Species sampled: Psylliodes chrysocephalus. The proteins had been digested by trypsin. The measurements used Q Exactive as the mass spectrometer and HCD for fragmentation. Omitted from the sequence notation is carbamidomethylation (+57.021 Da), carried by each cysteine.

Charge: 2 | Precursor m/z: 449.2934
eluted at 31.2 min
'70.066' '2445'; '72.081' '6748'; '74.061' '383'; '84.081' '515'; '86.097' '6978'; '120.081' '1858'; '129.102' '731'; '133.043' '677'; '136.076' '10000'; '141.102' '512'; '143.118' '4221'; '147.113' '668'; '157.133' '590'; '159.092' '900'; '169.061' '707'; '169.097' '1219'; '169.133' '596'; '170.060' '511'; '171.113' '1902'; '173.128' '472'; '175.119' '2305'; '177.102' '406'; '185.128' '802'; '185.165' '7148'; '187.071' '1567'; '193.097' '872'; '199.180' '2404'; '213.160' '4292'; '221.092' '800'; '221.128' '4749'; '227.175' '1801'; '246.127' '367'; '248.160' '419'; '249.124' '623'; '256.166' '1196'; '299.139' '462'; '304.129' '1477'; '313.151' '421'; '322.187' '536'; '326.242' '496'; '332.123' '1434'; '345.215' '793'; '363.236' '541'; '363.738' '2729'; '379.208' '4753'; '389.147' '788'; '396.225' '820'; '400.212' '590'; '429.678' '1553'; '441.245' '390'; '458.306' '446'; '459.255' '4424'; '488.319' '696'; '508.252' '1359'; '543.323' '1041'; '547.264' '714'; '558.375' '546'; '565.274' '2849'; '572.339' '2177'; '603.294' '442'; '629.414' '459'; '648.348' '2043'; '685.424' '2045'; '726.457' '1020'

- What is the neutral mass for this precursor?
  896.572 Da = 2 × (m/z − 1.00728).

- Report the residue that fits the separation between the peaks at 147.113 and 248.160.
  Taking the difference yields 101.047, in agreement with threonine (T), residue mass 101.048.

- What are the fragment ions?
  185.165 = a2 | 86.097 = immonium L/I | 72.081 = immonium V | 221.128 = y4-H2O²⁺ | 459.255 = y4 | 213.160 = b2 | 70.066 = immonium P | 572.339 = y5 | 685.424 = y6 | 129.102 = y1-H2O | 147.113 = y1 | 84.081 = immonium K-NH3 | 326.242 = b3 | 313.151 = int. PNT | 248.160 = y2 | 441.245 = y4-H2O | 74.061 = immonium T

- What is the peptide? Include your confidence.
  {"VLILPNTK": "almost certain"}

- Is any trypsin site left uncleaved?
  No, none.

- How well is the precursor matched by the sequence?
  The calculated m/z is 449.2920, so the error is +3.1 ppm.

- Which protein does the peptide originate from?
  THIF-type NAD/FAD binding fold domain-containing protein (PSYICH_LOCUS3155, A0A9P0GA14), residues 205 to 212.

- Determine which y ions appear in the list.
  y1, y2, y4, y5 and y6.